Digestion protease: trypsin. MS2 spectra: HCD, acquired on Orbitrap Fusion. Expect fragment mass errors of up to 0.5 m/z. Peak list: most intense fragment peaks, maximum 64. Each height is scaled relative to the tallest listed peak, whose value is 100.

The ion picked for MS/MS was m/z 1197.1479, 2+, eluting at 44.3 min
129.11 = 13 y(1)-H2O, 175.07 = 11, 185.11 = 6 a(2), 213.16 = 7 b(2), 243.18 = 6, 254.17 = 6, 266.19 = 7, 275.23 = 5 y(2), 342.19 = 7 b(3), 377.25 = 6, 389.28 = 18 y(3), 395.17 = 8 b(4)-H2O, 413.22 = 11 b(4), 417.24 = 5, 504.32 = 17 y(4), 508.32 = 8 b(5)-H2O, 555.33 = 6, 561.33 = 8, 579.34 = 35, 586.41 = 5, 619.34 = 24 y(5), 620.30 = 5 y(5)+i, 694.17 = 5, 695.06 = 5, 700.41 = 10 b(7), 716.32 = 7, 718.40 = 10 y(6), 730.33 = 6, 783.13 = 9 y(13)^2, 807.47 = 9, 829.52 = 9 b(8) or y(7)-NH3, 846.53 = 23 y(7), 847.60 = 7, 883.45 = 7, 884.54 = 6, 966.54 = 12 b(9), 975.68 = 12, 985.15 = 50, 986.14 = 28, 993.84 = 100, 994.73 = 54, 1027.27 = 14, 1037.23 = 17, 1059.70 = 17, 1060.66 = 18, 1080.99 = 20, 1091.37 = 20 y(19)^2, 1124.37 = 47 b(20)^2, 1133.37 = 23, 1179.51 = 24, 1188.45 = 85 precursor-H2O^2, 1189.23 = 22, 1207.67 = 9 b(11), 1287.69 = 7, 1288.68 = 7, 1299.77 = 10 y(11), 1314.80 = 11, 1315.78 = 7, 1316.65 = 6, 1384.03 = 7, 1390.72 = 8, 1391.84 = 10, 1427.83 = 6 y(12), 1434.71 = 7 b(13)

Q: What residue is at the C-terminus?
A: K, that is, lysine.

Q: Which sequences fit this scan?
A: LVEALCAEHQINLIKVDDNKK [very strong, 99%]